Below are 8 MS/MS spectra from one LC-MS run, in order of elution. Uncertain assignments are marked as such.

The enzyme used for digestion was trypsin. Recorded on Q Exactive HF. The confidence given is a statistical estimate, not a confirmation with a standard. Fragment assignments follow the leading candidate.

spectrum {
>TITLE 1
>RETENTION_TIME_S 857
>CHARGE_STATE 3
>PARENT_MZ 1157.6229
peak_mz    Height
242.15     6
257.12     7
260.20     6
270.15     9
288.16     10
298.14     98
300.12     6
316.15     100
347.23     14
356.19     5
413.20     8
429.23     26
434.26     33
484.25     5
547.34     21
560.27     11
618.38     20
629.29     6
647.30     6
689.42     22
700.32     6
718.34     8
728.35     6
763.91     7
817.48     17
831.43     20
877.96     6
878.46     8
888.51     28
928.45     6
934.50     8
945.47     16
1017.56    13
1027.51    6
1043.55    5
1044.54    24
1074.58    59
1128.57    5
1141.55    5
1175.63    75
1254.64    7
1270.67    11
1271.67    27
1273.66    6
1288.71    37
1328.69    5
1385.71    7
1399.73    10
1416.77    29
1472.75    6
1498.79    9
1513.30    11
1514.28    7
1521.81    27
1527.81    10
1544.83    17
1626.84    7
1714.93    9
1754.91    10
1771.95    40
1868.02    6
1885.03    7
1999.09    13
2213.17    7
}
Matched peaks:
internal LQ 242.15
internal QQ 257.12
y2 260.20
a3 288.16
b3-18 298.14
internal PN[+0.9840]S 300.12
b3 316.15
y3 347.23
internal GGLQ 356.19
internal IPN[+0.9840]S 413.20
b4 429.23
y4 434.26
y5 547.34
internal PN[+0.9840]SLF 560.27
y6 618.38
internal PN[+0.9840]SLFS 647.30
y7 689.42
b7 728.35
y15-18(2+) 763.91
y8 817.48
y18-17(2+) 877.96
y18-17(2+)+i 878.46
y9 888.51
y10 1017.56
y11 1074.58
y12 1175.63
y13 1288.71
y14-17 1399.73
y14 1416.77
y30-17(2+) 1513.30
y30(2+) 1521.81
y15-17 1527.81
y15 1544.83
y17 1714.93
y18-17 1754.91
y18 1771.95
y19-17 1868.02
y19 1885.03
y20 1999.09
Likeliest peptide: DSIIPN[+0.9840]SLFSALNVNIGGLQQLTGEAQAALSSIK (highly likely)
Error: +4.7 ppm
Measured neutral mass: 3469.847 Da

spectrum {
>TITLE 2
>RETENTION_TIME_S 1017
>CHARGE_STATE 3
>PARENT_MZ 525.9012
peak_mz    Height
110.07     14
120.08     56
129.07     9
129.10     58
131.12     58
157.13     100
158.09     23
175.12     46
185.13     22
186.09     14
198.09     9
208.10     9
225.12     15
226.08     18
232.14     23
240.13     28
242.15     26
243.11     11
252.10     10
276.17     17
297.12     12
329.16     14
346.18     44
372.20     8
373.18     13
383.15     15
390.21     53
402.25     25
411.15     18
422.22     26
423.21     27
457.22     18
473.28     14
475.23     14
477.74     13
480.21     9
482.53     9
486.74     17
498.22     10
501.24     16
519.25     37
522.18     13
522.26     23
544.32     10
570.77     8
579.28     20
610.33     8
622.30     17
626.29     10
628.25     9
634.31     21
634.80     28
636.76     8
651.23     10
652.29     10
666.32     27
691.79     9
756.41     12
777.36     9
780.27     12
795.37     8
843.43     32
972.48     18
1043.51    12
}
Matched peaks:
imm(F) 120.08
y1-17 158.09
y1 175.12
b2-17 225.12
b2 242.15
y2 276.17
y3-18 372.20
y3-17 373.18
y3 390.21
internal E[+23.9581]KE 411.15
y4-18 501.24
y4 519.25
b5 652.29
y5 666.32
y6-18 777.36
y6 795.37
Likeliest peptide: IQEKEEEFENTR with an aluminium ion in place of three protons (+23.958 Da) (unlocalised) (highly likely)
Measured neutral mass: 1574.682 Da

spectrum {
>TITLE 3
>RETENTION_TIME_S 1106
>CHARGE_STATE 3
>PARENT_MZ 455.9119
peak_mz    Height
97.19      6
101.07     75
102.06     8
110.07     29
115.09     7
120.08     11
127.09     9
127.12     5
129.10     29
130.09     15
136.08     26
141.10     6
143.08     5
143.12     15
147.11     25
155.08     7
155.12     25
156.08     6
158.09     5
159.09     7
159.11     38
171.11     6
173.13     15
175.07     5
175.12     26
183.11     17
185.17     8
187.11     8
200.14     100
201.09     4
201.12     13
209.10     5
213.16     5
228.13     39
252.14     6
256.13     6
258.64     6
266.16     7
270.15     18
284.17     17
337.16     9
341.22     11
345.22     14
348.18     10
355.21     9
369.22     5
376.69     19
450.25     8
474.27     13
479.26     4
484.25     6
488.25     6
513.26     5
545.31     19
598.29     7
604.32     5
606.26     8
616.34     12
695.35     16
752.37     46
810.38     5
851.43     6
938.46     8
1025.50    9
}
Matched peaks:
a1 101.07
imm(E) 102.06
imm(H) 110.07
internal GP-28 127.09
y1-18 129.10
y1-17 130.09
y1 147.11
internal GP 155.08
internal SV-28 159.11
internal LS-28 173.13
internal SS 175.07
internal LS-18 183.11
internal VL-28 185.17
internal SV 187.11
a2 200.14
internal EA 201.09
internal LS 201.12
internal AH 209.10
internal VL 213.16
b2 228.13
y2-18 266.16
y2 284.17
b3 341.22
y6(2+) 348.18
y3 355.21
y7(2+) 376.69
y4 484.25
y10(2+) 513.26
y5 598.29
y6 695.35
y7 752.37
y8 851.43
y9 938.46
y10 1025.50
Likeliest peptide: [+57.0215]-AVLSSVGPNEAHK (more likely than not)
Measured neutral mass: 1364.714 Da

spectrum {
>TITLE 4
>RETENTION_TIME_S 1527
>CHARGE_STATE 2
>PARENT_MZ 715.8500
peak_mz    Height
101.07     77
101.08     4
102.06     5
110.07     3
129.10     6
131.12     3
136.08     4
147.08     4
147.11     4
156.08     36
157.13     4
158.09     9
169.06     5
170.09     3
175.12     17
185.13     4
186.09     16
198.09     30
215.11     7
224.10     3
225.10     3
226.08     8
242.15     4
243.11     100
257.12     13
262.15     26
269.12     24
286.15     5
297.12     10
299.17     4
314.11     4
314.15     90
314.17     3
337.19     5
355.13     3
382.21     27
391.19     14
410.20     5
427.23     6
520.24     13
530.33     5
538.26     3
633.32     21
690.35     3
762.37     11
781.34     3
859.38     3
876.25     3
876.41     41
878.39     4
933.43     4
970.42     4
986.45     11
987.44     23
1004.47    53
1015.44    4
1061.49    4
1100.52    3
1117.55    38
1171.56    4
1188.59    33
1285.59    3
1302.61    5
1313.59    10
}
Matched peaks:
a1 101.07
imm(E) 102.06
internal AL-28 157.13
y1-17 158.09
y1 175.12
internal AL 185.13
internal NA 186.09
a2 215.11
b2-18 225.10
b2-17 226.08
internal LQ 242.15
b2 243.11
y2 262.15
a3 286.15
b3-17 297.12
internal NAL 299.17
b3 314.15
y3 391.19
b4-17 410.20
b4 427.23
y4 520.24
b5-17 538.26
y5 633.32
y6 762.37
b7-17 781.34
y7-17 859.38
y7 876.41
y8-18 986.45
y8-17 987.44
y8 1004.47
y9-17 1100.52
y9 1117.55
y10-17 1171.56
y10 1188.59
Likeliest peptide: [+57.0215]-ANALQNELEESR (less likely)
Measured neutral mass: 1429.685 Da

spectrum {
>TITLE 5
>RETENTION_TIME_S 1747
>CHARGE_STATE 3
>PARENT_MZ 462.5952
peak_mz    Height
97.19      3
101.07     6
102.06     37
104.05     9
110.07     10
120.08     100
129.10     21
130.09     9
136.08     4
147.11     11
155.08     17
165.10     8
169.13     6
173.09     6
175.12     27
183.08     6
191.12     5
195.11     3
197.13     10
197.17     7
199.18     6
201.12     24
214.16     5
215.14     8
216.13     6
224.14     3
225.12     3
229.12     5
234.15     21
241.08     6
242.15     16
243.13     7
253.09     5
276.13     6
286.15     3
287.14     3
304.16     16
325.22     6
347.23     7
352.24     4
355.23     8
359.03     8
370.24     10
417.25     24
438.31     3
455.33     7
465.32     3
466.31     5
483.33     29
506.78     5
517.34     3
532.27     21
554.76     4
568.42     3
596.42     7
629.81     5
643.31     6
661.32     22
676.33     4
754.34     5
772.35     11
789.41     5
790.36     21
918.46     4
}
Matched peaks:
imm(Q) 101.07
imm(E) 102.06
y1 175.12
y2-18 286.15
y2-17 287.14
y2 304.16
b3-18 352.24
internal QLI 355.23
b3 370.24
y3 417.25
a4 455.33
b4-18 465.32
b4-17 466.31
b4 483.33
y4 532.27
a5 568.42
b5 596.42
y5-18 643.31
y5 661.32
y6-18 772.35
y6 790.36
Likeliest peptide: K[+14.0157]VQLIEEDLER (less likely)
Measured neutral mass: 1384.764 Da

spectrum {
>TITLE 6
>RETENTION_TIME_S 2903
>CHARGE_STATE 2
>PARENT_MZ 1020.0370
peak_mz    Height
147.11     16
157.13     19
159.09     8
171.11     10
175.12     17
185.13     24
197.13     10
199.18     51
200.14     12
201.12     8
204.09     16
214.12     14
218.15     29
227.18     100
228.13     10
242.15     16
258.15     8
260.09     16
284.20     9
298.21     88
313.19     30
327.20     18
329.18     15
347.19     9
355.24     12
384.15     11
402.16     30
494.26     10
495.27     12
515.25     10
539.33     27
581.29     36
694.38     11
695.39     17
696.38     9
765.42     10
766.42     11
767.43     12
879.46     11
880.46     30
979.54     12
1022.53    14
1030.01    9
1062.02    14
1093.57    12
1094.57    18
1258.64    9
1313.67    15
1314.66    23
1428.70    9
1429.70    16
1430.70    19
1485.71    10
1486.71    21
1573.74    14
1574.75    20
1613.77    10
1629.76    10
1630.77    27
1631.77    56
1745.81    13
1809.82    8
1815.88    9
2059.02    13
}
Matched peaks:
y1 147.11
a2 199.18
y2-18 200.14
y2-17 201.12
y2 218.15
b2 227.18
internal ALG 242.15
internal LGS 258.15
b3 298.21
y3-18 329.18
y3 347.19
internal LALG 355.24
y4 494.26
y5 581.29
y6 694.38
y7 765.42
b9-17 766.42
y8 879.46
Likeliest peptide: LLALGSGNGYN[+0.9840]VNALSFEAK (about even); or LLALGSGNGYNVNALSFEAK isolated at M+1 (less likely); or LLALGSGN[+0.9840]GYNVNALSFEAK (less likely)
Either deamidation, or the instrument picked a heavier isotope.
Measured neutral mass: 2038.059 Da

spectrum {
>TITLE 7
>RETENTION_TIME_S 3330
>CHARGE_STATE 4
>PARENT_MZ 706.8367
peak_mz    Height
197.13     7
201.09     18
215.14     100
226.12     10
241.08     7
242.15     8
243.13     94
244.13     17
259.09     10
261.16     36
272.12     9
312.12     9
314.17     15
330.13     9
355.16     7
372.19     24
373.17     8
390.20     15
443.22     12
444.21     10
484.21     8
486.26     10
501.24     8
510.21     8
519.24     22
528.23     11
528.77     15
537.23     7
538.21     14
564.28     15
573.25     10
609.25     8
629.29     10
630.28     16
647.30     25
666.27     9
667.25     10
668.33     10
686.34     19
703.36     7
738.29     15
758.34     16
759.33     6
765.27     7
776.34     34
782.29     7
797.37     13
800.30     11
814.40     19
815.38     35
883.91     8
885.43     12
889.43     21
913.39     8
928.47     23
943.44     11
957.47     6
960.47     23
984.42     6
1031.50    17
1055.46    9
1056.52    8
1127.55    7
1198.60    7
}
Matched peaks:
internal EA 201.09
a2 215.14
internal EE-18 241.08
internal LQ 242.15
b2 243.13
y2-17 244.13
internal EE 259.09
y2 261.16
internal AEA 272.12
internal EAE-18 312.12
b3 314.17
internal EAE 330.13
y3-18 372.19
y3-17 373.17
y3 390.20
b4 443.22
internal AEKD 444.21
y8-17(2+) 484.21
internal KDEL 486.26
y4-18 501.24
y4 519.24
y9(2+) 528.23
b9(2+) 528.77
b10(2+) 564.28
y5-18 629.29
y5-17 630.28
y5 647.30
b6-18 668.33
b6 686.34
y6-18 782.29
b7-18 797.37
y6 800.30
b7 815.38
b16(2+) 885.43
y7 913.39
b8 928.47
y8 984.42
y9 1055.46
b9 1056.52
b10 1127.55
b11 1198.60
Likeliest peptide: LEAEKDELQAALEEAEAALEQEENK and an aluminium ion in place of three protons (+23.958 Da), position not fixed by the fragments (highly likely)
Measured neutral mass: 2823.318 Da

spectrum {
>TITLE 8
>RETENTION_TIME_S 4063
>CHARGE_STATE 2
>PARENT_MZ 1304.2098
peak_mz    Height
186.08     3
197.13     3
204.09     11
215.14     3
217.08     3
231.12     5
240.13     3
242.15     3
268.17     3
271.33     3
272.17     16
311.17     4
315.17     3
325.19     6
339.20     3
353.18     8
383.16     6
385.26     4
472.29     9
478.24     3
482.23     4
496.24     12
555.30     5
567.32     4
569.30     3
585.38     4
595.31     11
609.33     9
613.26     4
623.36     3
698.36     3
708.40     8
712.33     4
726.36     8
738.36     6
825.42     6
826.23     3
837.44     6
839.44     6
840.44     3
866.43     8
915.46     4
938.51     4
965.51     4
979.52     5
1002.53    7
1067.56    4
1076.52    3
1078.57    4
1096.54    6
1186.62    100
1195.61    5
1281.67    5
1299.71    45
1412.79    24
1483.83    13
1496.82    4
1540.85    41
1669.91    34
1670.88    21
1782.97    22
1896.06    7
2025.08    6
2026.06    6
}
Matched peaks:
b2 231.12
internal GAI 242.15
y2 272.17
internal VD[-18.0106]GV 353.18
internal D[-18.0106]GVE 383.16
y3 385.26
y4 472.29
y5 585.38
b7 712.33
b8 825.42
b9 938.51
y9 1002.53
b10 1067.56
y11 1186.62
b12 1195.61
y12 1299.71
y13 1412.79
y14 1483.83
y15 1540.85
y16 1669.91
y17 1782.97
y18 1896.06
y19 2025.08
Likeliest peptide: VMVD[-18.0106]GVELLEGAILPSGSSWLSLPR (more likely than not); or VMVDGVE[-18.0106]LLEGAILPSGSSWLSLPR (less likely)
The peaks do not settle the modification site.
Measured neutral mass: 2606.405 Da